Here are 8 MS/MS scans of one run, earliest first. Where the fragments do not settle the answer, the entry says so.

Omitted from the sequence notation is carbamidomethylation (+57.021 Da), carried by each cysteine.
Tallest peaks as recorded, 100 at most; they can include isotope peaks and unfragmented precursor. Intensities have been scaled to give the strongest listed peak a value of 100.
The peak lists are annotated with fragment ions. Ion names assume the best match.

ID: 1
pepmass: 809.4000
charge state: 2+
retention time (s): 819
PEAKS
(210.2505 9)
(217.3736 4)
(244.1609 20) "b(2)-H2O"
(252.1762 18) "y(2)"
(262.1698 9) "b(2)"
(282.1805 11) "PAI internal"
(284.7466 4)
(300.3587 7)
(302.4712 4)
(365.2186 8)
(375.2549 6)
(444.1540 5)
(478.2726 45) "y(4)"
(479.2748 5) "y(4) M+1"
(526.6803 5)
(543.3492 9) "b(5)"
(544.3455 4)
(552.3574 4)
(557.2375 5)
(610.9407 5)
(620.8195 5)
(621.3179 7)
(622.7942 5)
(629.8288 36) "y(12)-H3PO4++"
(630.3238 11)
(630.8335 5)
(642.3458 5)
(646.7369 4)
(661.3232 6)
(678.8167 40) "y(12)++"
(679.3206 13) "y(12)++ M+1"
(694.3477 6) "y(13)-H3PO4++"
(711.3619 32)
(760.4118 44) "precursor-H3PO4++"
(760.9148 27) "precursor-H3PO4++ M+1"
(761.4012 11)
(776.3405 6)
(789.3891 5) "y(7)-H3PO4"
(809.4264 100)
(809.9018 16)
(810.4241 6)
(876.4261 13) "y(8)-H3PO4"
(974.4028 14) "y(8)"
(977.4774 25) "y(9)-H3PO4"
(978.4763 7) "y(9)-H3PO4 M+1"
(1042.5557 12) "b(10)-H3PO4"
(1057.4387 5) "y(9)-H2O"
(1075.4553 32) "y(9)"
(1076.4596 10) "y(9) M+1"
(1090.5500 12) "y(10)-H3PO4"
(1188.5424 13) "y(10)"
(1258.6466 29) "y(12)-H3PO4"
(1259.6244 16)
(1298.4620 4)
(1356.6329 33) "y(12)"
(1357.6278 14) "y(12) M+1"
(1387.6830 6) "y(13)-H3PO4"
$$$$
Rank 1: K[Label:2H(4)]EPAITSQNS[Phospho]PEAR[Label:13C(6)], very strong
Bond coverage: 6 of 13; Stretches of unproven order: K1-E2, P3-A4, S7-S10, P11-E12, A13-R14

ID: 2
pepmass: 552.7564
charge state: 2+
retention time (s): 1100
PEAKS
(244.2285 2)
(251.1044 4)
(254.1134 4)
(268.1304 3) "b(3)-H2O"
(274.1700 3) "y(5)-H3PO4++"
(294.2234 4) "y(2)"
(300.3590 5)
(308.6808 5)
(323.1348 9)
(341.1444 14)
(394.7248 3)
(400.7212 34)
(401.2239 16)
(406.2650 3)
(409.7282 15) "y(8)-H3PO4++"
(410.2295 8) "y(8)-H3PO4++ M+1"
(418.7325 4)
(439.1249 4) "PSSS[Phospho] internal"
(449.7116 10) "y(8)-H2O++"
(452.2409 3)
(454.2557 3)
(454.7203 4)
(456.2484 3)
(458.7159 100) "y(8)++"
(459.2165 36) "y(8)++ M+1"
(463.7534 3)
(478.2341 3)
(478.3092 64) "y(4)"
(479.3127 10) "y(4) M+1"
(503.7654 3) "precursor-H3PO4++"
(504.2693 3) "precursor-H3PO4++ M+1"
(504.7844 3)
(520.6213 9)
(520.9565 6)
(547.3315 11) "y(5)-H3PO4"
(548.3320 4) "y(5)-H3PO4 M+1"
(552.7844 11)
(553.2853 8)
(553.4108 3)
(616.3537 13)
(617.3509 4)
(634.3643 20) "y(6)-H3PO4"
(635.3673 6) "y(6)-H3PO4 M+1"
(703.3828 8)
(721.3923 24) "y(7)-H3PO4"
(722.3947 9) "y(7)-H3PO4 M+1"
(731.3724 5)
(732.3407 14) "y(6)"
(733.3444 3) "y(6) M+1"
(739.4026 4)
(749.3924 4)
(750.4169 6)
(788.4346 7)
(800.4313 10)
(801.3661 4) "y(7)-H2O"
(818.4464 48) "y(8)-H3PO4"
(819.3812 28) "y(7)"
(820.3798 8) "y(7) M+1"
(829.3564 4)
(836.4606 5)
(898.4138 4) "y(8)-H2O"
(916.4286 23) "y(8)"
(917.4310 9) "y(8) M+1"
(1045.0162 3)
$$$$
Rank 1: STPSSS[Phospho]PSLR[Label:13C(6)], very strong
Bond coverage: 5 of 9; Stretches of unproven order: S1-T2, S5-S6, P7-S8, L9-R10

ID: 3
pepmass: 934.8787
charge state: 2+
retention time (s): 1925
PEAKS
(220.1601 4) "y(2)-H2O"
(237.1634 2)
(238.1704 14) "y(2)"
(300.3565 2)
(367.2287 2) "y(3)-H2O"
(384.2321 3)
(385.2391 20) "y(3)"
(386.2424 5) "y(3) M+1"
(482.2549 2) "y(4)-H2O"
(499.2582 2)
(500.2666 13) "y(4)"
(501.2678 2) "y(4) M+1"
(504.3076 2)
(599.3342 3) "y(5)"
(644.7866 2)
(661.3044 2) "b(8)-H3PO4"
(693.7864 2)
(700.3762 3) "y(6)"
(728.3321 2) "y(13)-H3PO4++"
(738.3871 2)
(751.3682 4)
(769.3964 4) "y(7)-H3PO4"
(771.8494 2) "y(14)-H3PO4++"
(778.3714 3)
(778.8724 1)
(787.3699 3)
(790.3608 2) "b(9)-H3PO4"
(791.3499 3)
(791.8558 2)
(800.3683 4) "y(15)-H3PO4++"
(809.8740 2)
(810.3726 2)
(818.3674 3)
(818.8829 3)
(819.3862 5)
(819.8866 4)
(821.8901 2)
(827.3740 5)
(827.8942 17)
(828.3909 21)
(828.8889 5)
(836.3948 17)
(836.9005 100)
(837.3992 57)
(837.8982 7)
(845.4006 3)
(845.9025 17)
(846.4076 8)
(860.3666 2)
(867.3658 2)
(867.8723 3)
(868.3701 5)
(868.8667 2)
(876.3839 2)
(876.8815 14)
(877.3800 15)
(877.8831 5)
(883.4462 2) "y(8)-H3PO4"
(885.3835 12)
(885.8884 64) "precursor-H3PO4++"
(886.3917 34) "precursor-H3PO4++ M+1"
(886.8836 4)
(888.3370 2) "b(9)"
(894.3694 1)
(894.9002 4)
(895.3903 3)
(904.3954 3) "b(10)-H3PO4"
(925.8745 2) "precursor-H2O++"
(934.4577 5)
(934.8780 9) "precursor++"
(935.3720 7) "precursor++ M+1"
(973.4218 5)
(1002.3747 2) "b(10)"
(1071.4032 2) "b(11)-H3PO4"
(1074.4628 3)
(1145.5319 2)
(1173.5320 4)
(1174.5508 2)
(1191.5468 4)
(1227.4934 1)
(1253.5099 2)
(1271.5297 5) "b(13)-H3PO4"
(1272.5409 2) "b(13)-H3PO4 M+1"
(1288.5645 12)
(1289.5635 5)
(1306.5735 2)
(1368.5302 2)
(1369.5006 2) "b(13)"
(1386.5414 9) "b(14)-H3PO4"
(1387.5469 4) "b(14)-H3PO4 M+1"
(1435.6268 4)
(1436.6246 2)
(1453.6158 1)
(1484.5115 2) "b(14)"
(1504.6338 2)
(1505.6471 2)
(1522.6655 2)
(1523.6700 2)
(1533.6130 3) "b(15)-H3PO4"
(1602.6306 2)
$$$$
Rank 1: GNGSGGS[Phospho]R[Label:13C(6)]ENS[Phospho]TVDFSK[Label:2H(4)], moderate; alternatively GNGS[Phospho]GGSR[Label:13C(6)]ENS[Phospho]TVDFSK[Label:2H(4)], very weak

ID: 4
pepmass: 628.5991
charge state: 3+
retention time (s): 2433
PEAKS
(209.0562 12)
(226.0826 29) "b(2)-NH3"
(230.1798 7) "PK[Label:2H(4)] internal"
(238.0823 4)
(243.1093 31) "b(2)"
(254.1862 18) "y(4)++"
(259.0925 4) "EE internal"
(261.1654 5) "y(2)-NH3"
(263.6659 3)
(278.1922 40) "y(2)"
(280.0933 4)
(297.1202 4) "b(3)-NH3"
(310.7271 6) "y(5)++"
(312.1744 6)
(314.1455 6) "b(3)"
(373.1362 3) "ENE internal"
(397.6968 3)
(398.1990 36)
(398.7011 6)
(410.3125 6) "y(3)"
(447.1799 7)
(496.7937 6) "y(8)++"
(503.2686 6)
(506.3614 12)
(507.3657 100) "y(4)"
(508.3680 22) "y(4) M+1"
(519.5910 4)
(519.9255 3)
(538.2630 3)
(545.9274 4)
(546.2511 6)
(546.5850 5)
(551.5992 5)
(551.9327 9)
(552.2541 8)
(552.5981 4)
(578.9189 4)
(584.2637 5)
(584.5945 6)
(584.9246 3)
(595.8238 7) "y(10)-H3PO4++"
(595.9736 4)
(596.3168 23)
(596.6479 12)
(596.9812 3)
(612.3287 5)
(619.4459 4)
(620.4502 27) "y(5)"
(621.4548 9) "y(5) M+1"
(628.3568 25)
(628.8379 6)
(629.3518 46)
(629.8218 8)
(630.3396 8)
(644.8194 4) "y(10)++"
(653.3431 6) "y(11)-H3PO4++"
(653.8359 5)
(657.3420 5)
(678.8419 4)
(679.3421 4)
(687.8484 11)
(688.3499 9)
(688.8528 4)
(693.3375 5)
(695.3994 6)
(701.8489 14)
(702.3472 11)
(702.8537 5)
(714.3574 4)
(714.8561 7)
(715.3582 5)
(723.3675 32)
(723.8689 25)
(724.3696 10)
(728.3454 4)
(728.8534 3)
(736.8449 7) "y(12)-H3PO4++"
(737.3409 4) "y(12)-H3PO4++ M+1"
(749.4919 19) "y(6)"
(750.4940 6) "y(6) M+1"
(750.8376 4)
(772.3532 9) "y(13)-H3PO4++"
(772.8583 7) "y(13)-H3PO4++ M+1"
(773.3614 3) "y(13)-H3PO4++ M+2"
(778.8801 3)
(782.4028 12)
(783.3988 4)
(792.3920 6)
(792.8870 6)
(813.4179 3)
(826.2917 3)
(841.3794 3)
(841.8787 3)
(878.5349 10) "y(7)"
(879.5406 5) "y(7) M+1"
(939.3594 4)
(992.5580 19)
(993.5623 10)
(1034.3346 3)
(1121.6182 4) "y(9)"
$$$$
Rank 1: NQAS[Phospho]DS[Phospho]ENEELPK[Label:2H(4)]PR[Label:13C(6)], very strong
Bond coverage: 11 of 14; Stretches of unproven order: N1-Q2, S4-D5, P14-R15

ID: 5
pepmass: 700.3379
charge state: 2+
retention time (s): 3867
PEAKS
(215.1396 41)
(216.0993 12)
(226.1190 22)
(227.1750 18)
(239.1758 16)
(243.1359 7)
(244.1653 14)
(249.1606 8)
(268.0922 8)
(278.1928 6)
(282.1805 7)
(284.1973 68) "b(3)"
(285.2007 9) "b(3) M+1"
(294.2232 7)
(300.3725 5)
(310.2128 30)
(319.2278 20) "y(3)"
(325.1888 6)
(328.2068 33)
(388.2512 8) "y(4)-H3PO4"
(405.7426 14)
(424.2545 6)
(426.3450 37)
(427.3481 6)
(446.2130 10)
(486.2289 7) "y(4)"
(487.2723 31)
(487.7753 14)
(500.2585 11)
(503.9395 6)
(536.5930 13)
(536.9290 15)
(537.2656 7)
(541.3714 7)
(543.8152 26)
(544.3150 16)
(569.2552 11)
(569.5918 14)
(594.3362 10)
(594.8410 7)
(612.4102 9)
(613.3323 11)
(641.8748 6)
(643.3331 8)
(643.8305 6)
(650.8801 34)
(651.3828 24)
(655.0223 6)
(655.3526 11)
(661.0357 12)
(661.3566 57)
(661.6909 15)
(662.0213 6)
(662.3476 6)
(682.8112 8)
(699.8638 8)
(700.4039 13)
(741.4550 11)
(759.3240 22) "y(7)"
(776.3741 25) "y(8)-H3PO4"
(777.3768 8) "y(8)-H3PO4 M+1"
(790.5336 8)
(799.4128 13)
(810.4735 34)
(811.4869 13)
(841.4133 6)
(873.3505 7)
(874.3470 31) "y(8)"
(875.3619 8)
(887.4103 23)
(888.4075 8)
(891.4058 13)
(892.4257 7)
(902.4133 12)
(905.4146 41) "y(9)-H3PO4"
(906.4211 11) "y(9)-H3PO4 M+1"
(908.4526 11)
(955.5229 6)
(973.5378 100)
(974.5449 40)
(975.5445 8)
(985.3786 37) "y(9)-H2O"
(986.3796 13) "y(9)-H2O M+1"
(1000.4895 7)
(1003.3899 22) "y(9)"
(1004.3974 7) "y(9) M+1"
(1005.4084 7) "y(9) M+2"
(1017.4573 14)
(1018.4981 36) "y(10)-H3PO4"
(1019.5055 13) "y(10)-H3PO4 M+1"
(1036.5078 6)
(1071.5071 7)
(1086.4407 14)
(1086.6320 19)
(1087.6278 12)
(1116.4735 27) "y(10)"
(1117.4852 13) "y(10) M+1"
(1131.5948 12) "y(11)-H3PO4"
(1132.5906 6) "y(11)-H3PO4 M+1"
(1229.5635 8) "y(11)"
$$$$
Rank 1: GILLEDGSES[Phospho]PAK[Label:2H(4)], very strong
Bond coverage: 7 of 12; Stretches of unproven order: G1-I2, G7-E9, P11-K13

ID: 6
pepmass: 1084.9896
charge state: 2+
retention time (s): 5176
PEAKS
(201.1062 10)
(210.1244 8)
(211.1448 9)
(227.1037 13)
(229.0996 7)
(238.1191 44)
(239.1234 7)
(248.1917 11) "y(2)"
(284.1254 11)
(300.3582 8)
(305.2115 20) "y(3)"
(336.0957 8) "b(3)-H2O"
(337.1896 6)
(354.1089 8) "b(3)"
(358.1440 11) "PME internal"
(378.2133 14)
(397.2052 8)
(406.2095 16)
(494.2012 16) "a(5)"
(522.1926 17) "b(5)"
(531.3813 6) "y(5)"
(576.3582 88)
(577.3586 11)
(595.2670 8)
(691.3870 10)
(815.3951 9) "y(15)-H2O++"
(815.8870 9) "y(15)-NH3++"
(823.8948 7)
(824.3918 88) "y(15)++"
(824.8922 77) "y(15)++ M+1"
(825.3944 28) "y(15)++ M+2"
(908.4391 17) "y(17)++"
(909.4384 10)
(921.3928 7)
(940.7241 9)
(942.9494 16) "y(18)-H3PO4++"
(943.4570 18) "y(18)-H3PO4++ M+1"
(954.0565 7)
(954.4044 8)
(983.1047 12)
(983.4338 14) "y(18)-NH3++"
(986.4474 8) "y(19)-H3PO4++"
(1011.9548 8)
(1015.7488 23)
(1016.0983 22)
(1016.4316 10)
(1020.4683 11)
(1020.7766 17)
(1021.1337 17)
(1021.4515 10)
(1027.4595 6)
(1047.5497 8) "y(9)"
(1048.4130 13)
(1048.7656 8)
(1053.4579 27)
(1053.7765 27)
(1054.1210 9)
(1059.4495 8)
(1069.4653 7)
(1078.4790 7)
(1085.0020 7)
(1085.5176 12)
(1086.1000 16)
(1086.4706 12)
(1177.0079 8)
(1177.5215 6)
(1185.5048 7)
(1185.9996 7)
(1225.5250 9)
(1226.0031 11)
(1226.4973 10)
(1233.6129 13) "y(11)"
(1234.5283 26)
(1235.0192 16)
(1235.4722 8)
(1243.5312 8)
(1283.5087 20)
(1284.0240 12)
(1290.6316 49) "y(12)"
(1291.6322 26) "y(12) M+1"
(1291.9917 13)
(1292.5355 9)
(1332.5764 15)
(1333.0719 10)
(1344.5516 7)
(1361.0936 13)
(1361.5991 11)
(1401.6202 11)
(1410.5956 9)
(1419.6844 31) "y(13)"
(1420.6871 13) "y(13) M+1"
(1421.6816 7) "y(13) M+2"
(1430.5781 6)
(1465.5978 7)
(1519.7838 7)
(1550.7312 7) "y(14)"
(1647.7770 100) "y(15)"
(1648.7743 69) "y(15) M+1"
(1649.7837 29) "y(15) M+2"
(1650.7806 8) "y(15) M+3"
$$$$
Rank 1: VSS[Phospho]PAPMEGGEEEEELLGPK[Label:2H(4)], strong
Bond coverage: 10 of 19; Stretches of unproven order: V1-S3, P4-A5, G10-E11, P19-K20

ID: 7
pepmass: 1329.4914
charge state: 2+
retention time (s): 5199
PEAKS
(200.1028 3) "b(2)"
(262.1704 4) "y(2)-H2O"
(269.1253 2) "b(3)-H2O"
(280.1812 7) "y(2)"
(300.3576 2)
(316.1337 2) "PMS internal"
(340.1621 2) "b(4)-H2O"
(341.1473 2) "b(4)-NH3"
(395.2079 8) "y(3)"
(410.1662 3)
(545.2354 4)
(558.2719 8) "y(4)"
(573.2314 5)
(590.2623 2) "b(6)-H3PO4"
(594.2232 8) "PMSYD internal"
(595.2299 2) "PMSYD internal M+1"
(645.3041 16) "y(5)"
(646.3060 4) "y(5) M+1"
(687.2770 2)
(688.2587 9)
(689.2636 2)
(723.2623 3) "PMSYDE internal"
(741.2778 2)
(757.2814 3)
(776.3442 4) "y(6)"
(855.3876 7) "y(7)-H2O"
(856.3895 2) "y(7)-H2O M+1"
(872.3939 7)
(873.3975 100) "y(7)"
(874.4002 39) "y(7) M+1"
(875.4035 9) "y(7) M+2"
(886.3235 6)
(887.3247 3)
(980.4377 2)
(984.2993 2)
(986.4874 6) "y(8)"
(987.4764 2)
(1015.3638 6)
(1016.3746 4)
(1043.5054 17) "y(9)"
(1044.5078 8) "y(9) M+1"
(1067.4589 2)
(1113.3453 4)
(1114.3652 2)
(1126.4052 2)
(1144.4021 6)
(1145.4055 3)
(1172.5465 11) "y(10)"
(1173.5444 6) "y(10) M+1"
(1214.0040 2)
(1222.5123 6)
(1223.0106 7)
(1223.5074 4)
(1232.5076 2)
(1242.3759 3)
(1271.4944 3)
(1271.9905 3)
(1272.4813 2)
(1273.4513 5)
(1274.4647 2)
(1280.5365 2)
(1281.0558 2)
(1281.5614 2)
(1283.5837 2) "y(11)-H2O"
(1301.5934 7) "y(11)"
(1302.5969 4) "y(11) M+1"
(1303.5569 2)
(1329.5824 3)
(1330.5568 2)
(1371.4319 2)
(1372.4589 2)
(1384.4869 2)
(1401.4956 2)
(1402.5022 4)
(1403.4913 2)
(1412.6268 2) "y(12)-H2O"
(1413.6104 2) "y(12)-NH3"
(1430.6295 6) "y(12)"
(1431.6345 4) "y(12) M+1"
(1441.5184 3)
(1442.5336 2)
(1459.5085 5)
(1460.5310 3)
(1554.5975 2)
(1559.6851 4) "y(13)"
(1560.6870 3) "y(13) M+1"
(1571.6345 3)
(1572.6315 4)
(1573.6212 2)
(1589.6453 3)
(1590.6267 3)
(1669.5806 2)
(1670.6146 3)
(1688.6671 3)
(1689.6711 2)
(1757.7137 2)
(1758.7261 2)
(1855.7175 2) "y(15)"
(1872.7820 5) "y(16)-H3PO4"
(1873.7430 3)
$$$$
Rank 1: QASAS[Phospho]YDS[Phospho]EEEEEGLPMSYDEK[Label:2H(4)], moderate; alternatively QAS[Phospho]ASYDS[Phospho]EEEEEGLPMSYDEK[Label:2H(4)], very weak

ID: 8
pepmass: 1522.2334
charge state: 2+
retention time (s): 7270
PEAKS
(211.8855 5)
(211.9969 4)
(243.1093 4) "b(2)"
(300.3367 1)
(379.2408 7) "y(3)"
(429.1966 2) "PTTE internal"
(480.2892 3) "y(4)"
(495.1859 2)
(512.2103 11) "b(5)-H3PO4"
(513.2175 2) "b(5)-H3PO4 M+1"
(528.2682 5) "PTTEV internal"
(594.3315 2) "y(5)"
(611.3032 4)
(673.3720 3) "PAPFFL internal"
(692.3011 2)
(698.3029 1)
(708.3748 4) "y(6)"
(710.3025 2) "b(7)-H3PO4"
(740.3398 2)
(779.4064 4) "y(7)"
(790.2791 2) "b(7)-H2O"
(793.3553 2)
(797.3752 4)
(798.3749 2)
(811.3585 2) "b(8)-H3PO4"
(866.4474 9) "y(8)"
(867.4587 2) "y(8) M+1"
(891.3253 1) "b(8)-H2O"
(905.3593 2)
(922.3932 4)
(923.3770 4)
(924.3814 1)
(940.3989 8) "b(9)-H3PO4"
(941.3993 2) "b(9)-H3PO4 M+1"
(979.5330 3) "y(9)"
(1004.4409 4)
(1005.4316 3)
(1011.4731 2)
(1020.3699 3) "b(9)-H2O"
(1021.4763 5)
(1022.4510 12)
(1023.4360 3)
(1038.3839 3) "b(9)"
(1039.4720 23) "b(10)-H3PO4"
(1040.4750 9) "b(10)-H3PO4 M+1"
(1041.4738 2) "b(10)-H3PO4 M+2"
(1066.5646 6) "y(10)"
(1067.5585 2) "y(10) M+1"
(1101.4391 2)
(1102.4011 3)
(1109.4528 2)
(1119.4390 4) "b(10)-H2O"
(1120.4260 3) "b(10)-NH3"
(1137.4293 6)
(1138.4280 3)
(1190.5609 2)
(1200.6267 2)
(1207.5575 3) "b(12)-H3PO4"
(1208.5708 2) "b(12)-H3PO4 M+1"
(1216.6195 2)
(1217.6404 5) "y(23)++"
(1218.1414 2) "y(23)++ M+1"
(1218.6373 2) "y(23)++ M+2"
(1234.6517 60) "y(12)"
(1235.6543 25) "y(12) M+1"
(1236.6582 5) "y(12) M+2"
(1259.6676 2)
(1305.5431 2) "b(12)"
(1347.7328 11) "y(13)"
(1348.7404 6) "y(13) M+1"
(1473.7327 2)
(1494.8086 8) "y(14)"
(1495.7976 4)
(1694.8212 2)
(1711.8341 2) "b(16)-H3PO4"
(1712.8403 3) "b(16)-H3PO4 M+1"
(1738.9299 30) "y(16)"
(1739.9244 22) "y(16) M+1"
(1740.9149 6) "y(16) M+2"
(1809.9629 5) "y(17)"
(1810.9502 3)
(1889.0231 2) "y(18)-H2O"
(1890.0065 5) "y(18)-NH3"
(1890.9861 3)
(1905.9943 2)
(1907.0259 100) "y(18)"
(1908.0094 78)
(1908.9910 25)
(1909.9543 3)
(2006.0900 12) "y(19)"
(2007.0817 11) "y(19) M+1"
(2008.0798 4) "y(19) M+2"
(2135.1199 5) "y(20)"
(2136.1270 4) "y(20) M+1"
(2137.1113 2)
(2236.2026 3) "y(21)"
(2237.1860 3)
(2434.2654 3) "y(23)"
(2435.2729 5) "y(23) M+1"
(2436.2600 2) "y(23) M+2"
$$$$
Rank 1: NQGET[Phospho]PTTEVPAPFFLPASLSANNTPTR[Label:13C(6)], very strong
Bond coverage: 19 of 27; Stretches of unproven order: N1-Q2, G3-T5, P6-T7, P13-F14, P17-A18, P26-R28

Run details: Taxon: Homo sapiens. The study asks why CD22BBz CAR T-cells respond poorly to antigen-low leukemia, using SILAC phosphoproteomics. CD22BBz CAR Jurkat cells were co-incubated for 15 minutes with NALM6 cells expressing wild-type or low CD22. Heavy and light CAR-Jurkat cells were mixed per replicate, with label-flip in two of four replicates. SDS/TCEP lysis, SP3 digestion with Lys-C/trypsin, TiO2 then Fe-NTA phosphopeptide enrichment, high-pH C18 fractionation into 12 concatenated fractions; SILAC (light/medium/heavy) analysed on Q Exactive HF-X. Experimental condition: strain: Jurkat (CD22BBz CAR clone) co-incubated with NALM6; material: cells; time: 15 min co-incubation; extract: phosphopeptides (TiO2 and Fe-NTA enrichment); fraction: high pH fraction 6. The protease here was trypsin. Tandem mass spectra were obtained on Q Exactive HF-X by means of HCD fragmentation.